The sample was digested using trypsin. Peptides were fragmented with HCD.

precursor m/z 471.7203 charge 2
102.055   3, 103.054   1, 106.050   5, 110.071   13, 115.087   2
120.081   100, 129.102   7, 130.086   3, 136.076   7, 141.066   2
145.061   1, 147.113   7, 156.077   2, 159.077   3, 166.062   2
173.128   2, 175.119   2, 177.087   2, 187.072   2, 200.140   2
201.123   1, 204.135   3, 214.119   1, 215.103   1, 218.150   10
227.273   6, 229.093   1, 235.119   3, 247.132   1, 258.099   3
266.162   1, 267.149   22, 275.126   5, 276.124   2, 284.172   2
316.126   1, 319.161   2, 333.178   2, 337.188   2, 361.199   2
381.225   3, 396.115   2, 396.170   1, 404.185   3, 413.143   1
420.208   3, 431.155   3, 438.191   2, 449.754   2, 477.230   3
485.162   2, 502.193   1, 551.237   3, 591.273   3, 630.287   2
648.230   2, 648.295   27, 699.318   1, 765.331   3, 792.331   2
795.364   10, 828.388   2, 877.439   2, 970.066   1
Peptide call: FFGGNSDAK (99%)
Mods: none | Chemical formula: C42H59N11O14 | Calculated mass: 941.4243 Da | Precursor mass error: +1.9 ppm | Intensity explained: 64% | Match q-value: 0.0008 | Neutral mass: 941.426 Da | Cleavage: one end was not made by the enzyme
Fragment matches: y1 +K at 147.113, y2 +A at 218.150, y3 +D at 333.178, y4 +S at 420.208, y6 +GN at 591.273, y7 +G at 648.295, y8 +F at 795.364, y1-H2O at 129.102, y1-NH3 at 130.086, y2-H2O at 200.140, y2-NH3 at 201.123, y7-H2O at 630.287, a2 at 267.149, int(DA-CO) at 159.077, int(DA) at 187.072, int(GGN) at 229.093, int(GGNS) at 316.126, F immonium at 120.081